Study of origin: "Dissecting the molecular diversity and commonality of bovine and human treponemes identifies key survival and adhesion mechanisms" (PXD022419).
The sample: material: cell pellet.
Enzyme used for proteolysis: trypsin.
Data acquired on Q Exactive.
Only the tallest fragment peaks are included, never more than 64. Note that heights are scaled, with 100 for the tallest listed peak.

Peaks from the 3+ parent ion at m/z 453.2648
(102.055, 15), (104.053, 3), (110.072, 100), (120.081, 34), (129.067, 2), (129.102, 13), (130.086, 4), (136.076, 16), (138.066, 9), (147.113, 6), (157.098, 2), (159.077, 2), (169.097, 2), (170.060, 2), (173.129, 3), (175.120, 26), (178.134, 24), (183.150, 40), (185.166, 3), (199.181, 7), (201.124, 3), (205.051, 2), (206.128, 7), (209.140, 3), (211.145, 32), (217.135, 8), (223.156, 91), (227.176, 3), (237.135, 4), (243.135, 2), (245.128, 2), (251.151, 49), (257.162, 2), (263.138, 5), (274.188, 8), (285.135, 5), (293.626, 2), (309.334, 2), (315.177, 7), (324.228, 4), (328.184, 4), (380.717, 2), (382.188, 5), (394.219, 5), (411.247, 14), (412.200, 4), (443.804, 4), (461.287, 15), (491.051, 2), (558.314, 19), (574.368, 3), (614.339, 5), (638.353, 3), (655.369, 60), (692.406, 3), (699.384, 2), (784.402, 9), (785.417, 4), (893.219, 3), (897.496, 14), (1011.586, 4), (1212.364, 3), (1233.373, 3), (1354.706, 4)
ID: HIPLIEPFHVR
How sure: 0.99
Calculated monoisotopic mass: 1356.7666 Da
Backbone bonds with an ion: 8 of 10
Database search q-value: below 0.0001
Protein match: Metallo-beta-lactamase domain-containing protein (HMPREF9195_00143, A0AA87NWC9)
Protein positions: 192-202
Measured neutral mass: 1356.773 Da
Residues the ladder does not order: H1-I2, P3-L4
Labelled peaks:
(102.055, 15) <imm E>, (104.053, 3) <unknown>, (110.072, 100) <imm H>, (120.081, 34) <imm F>, (129.067, 2) <unknown>, (129.102, 13) <unknown>, (130.086, 4) <unknown>, (136.076, 16) <unknown>, (138.066, 9) <unknown>, (147.113, 6) <unknown>, (157.098, 2) <unknown>, (159.077, 2) <unknown>, (169.097, 2) <unknown>, (170.060, 2) <unknown>, (173.129, 3) <unknown>, (175.120, 26) <y(1)+>, (178.134, 24) <unknown>, (183.150, 40) <int. IP-CO>, (185.166, 3) <unknown>, (199.181, 7) <int. LI-CO>, (201.124, 3) <unknown>, (205.051, 2) <unknown>, (206.128, 7) <y(3)++>, (209.140, 3) <int. HV-CO>, (211.145, 32) <int. IP>, (217.135, 8) <int. PF-CO>, (223.156, 91) <a(2)+>, (227.176, 3) <int. LI>, (237.135, 4) <int. HV>, (243.135, 2) <int. IE>, (245.128, 2) <int. PF>, (251.151, 49) <b(2)+>, (257.162, 2) <y(2)-NH3+>, (263.138, 5) <unknown>, (274.188, 8) <y(2)+>, (285.135, 5) <int. FH>, (293.626, 2) <unknown>, (309.334, 2) <unknown>, (315.177, 7) <unknown>, (324.228, 4) <int. IPL>, (328.184, 4) <y(5)++>, (380.717, 2) <unknown>, (382.188, 5) <int. PFH>, (394.219, 5) <y(3)-NH3+>, (411.247, 14) <y(3)+>, (412.200, 4) <unknown>, (443.804, 4) <unknown>, (461.287, 15) <b(4)+>, (491.051, 2) <unknown>, (558.314, 19) <y(4)+>, (574.368, 3) <b(5)+>, (614.339, 5) <unknown>, (638.353, 3) <unknown>, (655.369, 60) <y(5)+>, (692.406, 3) <unknown>, (699.384, 2) <unknown>, (784.402, 9) <y(6)+>, (785.417, 4) <unknown>, (893.219, 3) <unknown>, (897.496, 14) <y(7)+>, (1011.586, 4) <unknown>, (1212.364, 3) <unknown>, (1233.373, 3) <unknown>, (1354.706, 4) <unknown>